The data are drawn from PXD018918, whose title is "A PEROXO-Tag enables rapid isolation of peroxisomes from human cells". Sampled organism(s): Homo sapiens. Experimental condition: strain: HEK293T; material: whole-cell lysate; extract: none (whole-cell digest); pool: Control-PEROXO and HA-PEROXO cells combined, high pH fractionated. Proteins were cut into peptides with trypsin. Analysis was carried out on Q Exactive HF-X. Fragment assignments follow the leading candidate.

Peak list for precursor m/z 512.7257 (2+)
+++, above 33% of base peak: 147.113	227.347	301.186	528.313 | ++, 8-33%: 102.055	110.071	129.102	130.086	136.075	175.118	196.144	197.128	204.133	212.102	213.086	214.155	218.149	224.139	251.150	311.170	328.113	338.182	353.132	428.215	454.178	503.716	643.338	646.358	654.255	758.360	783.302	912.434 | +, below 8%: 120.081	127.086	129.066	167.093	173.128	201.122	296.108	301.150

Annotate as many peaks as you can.
- 147.113: y1
- 296.108: y2
- 353.132: y3
- 454.178: y4
- 654.255: y6
- 783.302: y7
- 129.102: y1-H2O
- 130.086: y1-NH3
- 224.139: b2-H2O
- 214.155: a2
- 503.716: prec-H2O++
- 102.055: Imm-E

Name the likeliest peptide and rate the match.
QLEAETGC(mmts)K
Match confidence: 99%
Alternative assignments: nothing close

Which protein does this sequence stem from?
KH domain-containing RNA-binding protein QKI (QKI, Q96PU8), residues 112 to 120.

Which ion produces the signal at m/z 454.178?
The ion y4 gives the peak at m/z 454.178; it corresponds to the last 4 residues (TGCK), charge 1+.